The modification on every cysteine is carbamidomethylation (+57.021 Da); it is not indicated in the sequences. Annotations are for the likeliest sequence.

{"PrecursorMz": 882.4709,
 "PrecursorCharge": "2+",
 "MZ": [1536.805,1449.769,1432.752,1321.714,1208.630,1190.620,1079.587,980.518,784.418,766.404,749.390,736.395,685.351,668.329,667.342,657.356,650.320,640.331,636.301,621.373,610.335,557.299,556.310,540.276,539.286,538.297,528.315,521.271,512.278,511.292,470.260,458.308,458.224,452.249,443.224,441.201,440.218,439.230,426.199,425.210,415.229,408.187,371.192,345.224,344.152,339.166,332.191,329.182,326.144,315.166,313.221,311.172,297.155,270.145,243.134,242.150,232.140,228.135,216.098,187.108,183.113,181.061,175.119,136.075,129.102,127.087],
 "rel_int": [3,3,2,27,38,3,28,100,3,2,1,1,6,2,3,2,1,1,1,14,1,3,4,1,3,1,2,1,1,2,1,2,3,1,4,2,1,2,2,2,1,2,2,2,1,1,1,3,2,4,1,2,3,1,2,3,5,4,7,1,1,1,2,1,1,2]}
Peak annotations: y1 +R (175.119), y2 +G (232.140), y3 +I (345.224), y4 +L (458.308), y5 +Y (621.373), y6 +D (736.395), y8 +PF (980.518), y9 +V (1079.587), y10 +E (1208.630), y11 +L (1321.714), y12 +Q (1449.769), y13 +S (1536.805), b3 +AGV (228.135), b4 +S (315.166), b5 +Q (443.224), b6 +L (556.310), b7 +E (685.351), b8 +V (784.418), y10-H2O (1190.620), y12-NH3 (1432.752), b4-H2O (297.155), b5-H2O (425.210), b5-NH3 (426.199), b6-H2O (538.297), b6-NH3 (539.286), b7-H2O (667.342), b7-NH3 (668.329), b8-H2O (766.404), a5 (415.229), a6 (528.315), a7 (657.356), internal-VS (187.108), internal-SQ (216.098), internal-QL (242.150), internal-LE (243.134), internal-SQL-H2O (311.172), internal-SQL (329.182), internal-QLE (371.192), internal-SQLE (458.224), internal-QLEV (470.260), internal-PFDYL (636.301), internal-PFDYLI (749.390), immonium Y (136.075)
Top candidate: AGVSQLEVPFDYLIGR, probability 99%
Modified residues: none
Elemental formula: C81H126N20O24
Mass error: +1.1 ppm
Matched intensity: 90%
Backbone bonds with an ion: 12 of 15
Protein match: DNA-directed RNA polymerase subunit beta (rpoB, Q51561)
Organism: Pseudomonas aeruginosa
Stretches of unproven order: A1-V3, P9-F10

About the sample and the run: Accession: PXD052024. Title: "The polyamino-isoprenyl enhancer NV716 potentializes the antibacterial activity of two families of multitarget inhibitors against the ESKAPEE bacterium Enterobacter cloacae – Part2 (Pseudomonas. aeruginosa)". Sample source (organism): Pseudomonas aeruginosa BWHPSA046. Cleavage enzyme: trypsin. Measured on Q Exactive Plus. Note that fragments of known charge are reported as if singly charged.